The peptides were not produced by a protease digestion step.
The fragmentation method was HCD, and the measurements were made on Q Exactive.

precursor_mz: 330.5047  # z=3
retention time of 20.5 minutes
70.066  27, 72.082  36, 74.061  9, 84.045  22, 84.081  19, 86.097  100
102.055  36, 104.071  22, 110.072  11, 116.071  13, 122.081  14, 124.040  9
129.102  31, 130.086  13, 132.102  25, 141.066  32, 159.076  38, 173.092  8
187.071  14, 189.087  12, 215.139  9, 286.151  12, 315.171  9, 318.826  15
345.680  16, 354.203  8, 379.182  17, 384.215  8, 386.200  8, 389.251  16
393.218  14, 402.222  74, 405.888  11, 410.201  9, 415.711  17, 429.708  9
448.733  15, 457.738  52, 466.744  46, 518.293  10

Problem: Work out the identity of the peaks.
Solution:
Imm-T	74.06
Imm-E-H2O	84.05
Imm-L/I	86.10
Imm-E	102.06
y1	132.10
a2	159.08
b2	187.07
y2-H2O	215.14
int. ER	286.15
b6++	379.18
y3	389.25
y6-H2O++	393.22
y6++	402.22
b7++	429.71
y7-H2O++	457.74
y7++	466.74
y4	518.29

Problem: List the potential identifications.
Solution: GEREERTL [99%]

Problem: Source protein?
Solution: DENN domain-containing protein 2A (DENND2A, Q9ULE3), residues 921 to 928.

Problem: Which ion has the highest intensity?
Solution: The peak at m/z 86.097 belongs to Imm-L/I, i.e. the immonium ion of leucine or isoleucine.

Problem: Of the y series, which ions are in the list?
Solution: y1, y3, y4, y6 and y7.